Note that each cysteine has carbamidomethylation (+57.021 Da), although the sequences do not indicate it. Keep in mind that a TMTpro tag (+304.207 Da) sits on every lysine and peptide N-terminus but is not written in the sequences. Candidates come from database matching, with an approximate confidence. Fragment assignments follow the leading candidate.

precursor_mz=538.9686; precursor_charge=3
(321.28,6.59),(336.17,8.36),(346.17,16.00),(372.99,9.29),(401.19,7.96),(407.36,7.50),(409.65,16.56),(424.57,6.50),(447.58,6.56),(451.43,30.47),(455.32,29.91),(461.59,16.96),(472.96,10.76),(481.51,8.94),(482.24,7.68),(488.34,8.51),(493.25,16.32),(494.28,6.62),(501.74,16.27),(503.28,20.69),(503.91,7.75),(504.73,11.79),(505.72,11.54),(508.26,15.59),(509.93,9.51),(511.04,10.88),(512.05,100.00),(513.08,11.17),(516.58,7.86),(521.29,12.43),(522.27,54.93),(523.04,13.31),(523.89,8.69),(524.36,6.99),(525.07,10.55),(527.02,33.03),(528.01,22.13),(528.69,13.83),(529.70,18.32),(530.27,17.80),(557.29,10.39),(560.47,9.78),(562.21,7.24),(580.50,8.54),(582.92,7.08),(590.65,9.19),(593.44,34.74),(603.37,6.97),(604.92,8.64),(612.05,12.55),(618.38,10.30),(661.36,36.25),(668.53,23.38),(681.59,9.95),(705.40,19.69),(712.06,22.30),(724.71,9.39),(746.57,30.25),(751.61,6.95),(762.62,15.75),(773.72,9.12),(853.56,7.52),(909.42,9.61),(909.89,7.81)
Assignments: 407.36 -> y4 | 593.44 -> y6 | 853.56 -> y8 | 618.38 -> b3 | 762.62 -> b5 | 455.32 -> b6(2+) | 512.05 -> b7(2+) | 604.92 -> b9(2+) | 661.36 -> b10(2+) | 712.06 -> b11(2+) | 746.57 -> b12-H2O(2+)
Sequence: LTVSGFLGELTSS
How sure: 80%
Lower-ranked matches: something unlisted (20%)
Precursor neutral mass: 1613.884 Da

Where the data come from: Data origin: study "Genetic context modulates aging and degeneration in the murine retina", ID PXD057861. Organism of origin: Mus musculus. The digestion used trypsin. The fragmentation method was CID, and the measurements were made on Orbitrap Eclipse. The fragment scans are low resolution (about ±0.5 m/z).